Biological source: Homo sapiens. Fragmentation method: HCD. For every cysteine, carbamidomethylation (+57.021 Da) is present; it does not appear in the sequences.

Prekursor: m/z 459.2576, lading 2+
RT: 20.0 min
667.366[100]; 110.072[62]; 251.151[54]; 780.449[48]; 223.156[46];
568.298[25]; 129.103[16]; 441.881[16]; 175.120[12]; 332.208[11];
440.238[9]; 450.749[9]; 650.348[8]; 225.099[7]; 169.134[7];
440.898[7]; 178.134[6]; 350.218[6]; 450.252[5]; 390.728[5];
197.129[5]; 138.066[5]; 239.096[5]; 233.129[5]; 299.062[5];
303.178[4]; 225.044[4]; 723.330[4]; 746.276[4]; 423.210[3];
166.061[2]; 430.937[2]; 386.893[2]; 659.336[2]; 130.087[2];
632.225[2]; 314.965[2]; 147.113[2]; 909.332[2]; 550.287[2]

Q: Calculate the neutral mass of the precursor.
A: 916.501 Da = 2 × (m/z − 1.00728).

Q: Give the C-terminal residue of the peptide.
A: Arginine (R)

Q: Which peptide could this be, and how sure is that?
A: {"HLVQHQR": 0.99}

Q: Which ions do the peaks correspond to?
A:
m/z 667.366: y5
m/z 110.072: imm. H
m/z 251.151: b2
m/z 780.449: y6
m/z 223.156: a2
m/z 568.298: y4
m/z 175.120: y1
m/z 332.208: b3-H2O
m/z 440.238: y3
m/z 450.749: prec-NH3 2+
m/z 350.218: b3
m/z 450.252: prec-H2O 2+
m/z 390.728: y6 2+
m/z 303.178: y2
m/z 423.210: y3-NH3
m/z 550.287: y4-H2O

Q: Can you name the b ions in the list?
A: b2 and b3.